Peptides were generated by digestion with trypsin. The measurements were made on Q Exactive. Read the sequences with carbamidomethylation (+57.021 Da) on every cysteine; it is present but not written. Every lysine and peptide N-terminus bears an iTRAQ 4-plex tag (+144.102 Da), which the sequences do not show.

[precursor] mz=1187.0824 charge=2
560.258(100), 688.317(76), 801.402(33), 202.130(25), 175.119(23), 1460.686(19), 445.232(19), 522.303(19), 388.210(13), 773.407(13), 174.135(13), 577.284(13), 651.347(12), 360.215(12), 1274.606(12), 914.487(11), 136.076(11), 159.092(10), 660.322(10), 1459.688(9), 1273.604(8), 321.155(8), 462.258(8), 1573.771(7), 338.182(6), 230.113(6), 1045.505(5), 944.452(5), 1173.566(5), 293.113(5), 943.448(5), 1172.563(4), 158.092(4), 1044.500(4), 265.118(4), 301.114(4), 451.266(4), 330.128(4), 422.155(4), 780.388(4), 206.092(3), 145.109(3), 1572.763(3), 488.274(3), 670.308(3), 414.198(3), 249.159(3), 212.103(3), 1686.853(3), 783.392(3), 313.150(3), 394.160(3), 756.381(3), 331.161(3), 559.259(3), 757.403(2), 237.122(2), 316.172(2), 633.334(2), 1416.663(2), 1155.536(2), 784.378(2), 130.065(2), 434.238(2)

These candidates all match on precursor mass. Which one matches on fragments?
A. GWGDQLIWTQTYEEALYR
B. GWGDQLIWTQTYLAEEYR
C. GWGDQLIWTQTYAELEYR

A, namely GWGDQLIWTQTYEEALYR.

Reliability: almost certain
Matched peaks:
136.076,imm Y
145.109,cleaved tag
158.092,y1-NH3
159.092,imm W
174.135,a1
175.119,y1
202.130,b1
212.103,int(TQ-H2O)
230.113,int(TQ)
237.122,int(TY-CO)
265.118,int(TY)
293.113,int(YE)
301.114,int(GDQ)
313.150,int(TQT-H2O)
321.155,y2-NH3
330.128,int(EEA)
331.161,int(TQT)
338.182,y2
360.215,a2
388.210,b2
394.160,int(TYE)
414.198,int(GDQL)
422.155,int(YEE)
434.238,y3-NH3
445.232,b3
451.266,y3
522.303,y4
560.258,b4
633.334,y5-H2O
651.347,y5
660.322,a5
670.308,b5-H2O
688.317,b5
773.407,a6
780.388,y6
783.392,b6-H2O
784.378,b6-NH3
801.402,b6
914.487,b7
943.448,y7
944.452,y7 isotope
1044.500,y8
1045.505,y8 isotope
1155.536,y9-NH3
1172.563,y9
1173.566,y9 isotope
1273.604,y10
1274.606,y10 isotope
1459.688,y11
1572.763,y12